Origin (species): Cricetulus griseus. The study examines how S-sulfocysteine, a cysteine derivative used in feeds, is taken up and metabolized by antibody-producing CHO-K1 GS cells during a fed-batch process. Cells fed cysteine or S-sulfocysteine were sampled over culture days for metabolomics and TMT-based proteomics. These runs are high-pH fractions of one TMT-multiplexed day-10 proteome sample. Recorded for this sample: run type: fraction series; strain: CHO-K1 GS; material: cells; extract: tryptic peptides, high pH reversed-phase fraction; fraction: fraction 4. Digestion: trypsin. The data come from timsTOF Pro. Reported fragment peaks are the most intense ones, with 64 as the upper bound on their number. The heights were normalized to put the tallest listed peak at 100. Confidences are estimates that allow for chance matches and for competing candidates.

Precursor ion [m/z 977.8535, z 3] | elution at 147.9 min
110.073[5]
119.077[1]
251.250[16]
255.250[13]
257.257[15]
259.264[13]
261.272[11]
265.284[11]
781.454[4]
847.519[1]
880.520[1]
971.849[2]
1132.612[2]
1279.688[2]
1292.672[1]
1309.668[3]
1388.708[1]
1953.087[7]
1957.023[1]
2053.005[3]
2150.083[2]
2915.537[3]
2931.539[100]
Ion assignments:
781.45: y4
880.52: y5
1132.61: y7
1279.69: y8
847.52: b5
1309.67: b9
971.85: precursor-H2O(3+)
2931.54: precursor
110.07: imm H
Candidate sequences:
1. [TMTpro]-LQTSLTC[Carbamidomethyl]NSMVLFDHVGC[Carbamidomethyl]LK[TMTpro]	90%
Calculated monoisotopic mass: 2930.5313 Da
Bonds covered: 6 of 19
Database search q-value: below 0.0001
Protein match: DNA topoisomerase 2-alpha (TOP2A, P41515)
Residues: 990-1009
Measured neutral mass: 2930.539 Da
Order taken from the database: L1-L5, T6-S9, M10-L12, D14-H15, G17-K20